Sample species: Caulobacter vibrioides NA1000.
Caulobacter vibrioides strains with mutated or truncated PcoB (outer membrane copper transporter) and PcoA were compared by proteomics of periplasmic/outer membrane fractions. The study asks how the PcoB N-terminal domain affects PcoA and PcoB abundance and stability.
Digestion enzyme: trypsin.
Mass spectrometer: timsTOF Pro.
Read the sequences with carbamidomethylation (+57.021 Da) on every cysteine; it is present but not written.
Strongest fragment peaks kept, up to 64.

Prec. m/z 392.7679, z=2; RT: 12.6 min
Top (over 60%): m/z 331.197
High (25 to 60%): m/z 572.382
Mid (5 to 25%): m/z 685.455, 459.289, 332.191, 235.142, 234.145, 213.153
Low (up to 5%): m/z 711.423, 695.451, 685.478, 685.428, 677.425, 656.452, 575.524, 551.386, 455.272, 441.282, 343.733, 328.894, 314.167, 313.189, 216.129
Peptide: VILKPSK
P(correct): 99%
Mods: none; Elemental formula: C37H69N9O9; Share of listed intensity explained: 75%; Bond coverage: 5 of 6; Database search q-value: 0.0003; Protein: Magnesium and cobalt efflux protein corC-like protein (CCNA_00369, A0A0H3C5Q3); Residues: 423-429; Protein's organism: Caulobacter vibrioides; Residues whose order the peaks leave open: S6-K7
Fragment matches:
y2	234.145
y3	331.197
y4	459.289
y5	572.382
y6	685.455
b5	551.386
y3-H2O	313.189
y3-NH3	314.167
y4-H2O	441.282